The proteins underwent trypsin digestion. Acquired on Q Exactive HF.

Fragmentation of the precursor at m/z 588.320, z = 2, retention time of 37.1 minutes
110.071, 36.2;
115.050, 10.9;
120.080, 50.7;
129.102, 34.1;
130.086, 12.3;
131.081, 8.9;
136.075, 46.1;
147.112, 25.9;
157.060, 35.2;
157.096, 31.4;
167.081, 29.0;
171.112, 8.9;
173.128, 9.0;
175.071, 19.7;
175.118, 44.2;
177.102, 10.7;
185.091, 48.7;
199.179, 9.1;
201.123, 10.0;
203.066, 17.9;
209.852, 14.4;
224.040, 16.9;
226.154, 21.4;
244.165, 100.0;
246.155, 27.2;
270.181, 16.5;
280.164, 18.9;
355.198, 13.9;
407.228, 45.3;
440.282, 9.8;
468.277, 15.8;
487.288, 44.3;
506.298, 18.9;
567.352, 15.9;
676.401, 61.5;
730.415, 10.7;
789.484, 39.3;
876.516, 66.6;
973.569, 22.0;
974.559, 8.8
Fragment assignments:
m/z 147.112: y1 +K
m/z 244.165: y2 +P
m/z 407.228: y3 +Y
m/z 506.298: y4 +V
m/z 676.401: y6 +GI
m/z 789.484: y7 +L
m/z 876.516: y8 +S
m/z 973.569: y9 +P
m/z 487.288: y9^2
m/z 203.066: b2 +SD
m/z 129.102: y1-H2O
m/z 130.086: y1-NH3
m/z 226.154: y2-H2O
m/z 175.071: a2
m/z 157.096: internal PS-CO
m/z 167.081: internal PS-H2O
m/z 171.112: internal LG
m/z 173.128: internal SL-CO
m/z 185.091: internal PS
m/z 201.123: internal SL
m/z 270.181: internal GIV
m/z 355.198: internal PSLG
m/z 468.277: internal PSLGI
m/z 567.352: internal PSLGIV
m/z 136.075: imm. Y
Assignment: SDPSLGIVYPK - 0.99
Monoisotopic mass: 1174.6234 Da; Intensity explained: 71%; Bond coverage: 8 of 10; Precursor neutral mass: 1174.625 Da; Residues whose order the peaks leave open: S1-D2, G6-I7